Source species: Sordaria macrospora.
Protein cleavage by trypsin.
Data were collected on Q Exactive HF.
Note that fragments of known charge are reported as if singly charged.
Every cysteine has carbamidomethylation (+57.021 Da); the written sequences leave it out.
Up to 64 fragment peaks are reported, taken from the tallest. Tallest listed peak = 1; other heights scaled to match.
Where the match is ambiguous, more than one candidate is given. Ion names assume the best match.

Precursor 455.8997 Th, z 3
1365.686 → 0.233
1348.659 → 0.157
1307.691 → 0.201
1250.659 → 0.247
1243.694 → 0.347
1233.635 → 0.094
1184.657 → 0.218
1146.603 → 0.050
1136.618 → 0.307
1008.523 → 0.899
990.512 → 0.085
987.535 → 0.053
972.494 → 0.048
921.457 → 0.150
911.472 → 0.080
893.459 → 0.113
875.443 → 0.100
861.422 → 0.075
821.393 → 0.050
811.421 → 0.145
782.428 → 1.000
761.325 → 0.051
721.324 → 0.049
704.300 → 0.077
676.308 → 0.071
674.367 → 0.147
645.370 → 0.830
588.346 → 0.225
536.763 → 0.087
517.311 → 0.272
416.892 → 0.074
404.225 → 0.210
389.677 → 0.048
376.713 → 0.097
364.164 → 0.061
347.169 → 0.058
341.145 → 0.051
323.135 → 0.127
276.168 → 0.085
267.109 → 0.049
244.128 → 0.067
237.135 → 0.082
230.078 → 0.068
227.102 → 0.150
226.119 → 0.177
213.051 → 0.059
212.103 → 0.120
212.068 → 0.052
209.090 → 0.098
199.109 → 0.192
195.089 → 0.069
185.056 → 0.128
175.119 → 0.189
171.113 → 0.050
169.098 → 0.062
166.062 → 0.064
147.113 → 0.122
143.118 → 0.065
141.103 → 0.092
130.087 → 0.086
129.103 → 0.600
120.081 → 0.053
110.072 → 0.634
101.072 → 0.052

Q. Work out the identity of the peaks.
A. 175.119 y1, 276.168 y2, 404.225 y3, 517.311 y4, 588.346 y5, 645.370 y6, 782.428 y7, 911.472 y8, 1008.523 y9, 1136.618 y10, 1250.659 y11, 230.078 b2, 721.324 b6, 389.677 b7^2, 893.459 y8-18, 990.512 y9-18, 1233.635 y11-17, 212.068 b2-18, 213.051 b2-17, 341.145 b3-17, 704.300 b6-17, 761.325 b7-17, 536.763 b10-18^2, 1365.686 p, 195.089 int(HG), 199.109 int(PE-28), 227.102 int(PE), 267.109 int(EH), 364.164 int(PEH), 101.072 Imm-Q, 110.072 Imm-H

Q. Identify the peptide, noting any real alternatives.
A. DNKPEHGALQTR
Certainty: secure